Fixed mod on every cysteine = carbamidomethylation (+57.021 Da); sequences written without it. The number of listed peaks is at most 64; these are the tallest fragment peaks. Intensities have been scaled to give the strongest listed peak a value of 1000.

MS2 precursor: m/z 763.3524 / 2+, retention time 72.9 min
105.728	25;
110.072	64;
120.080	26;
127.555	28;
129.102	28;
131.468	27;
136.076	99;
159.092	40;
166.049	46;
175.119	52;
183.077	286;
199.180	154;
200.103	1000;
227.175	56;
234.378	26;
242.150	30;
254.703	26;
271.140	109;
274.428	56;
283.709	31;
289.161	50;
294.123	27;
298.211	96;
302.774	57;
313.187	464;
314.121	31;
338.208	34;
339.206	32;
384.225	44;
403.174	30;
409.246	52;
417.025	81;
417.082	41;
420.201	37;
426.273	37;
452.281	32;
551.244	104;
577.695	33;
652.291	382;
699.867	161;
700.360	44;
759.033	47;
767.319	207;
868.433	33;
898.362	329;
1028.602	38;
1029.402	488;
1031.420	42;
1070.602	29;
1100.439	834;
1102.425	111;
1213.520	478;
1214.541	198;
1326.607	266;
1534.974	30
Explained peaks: 175.12 (y1 +R) | 289.16 (y3 +GG) | 420.20 (y4 +M) | 551.24 (y5 +M) | 652.29 (y6 +T) | 767.32 (y7 +D) | 898.36 (y8 +M) | 1029.40 (y9 +M) | 1100.44 (y10 +A) | 1213.52 (y11 +L) | 1326.61 (y12 +L) | 200.10 (b2 +AQ) | 313.19 (b3 +L) | 426.27 (b4 +L) | 403.17 (y4-NH3) | 183.08 (b2-NH3) | 409.25 (b4-NH3) | 199.18 (internal LL-CO) | 227.18 (internal LL) | 242.15 (internal QL) | 298.21 (internal LLA)
Candidate: AQLLAMMDTMMGGR
Probability: 0.99
PTMs: none
Monoisotopic mass: 1524.6921 Da
Explained intensity: 75%
Bonds covered: 11 of 13
Measured neutral mass: 1524.690 Da

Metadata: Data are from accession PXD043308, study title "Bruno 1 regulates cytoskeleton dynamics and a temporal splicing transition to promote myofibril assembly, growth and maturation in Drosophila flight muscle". In terms of species, the sample is from Drosophila melanogaster. Sample conditions: material: flight muscle. Proteins were cut into peptides with trypsin. Setup: Q Exactive HF, HCD.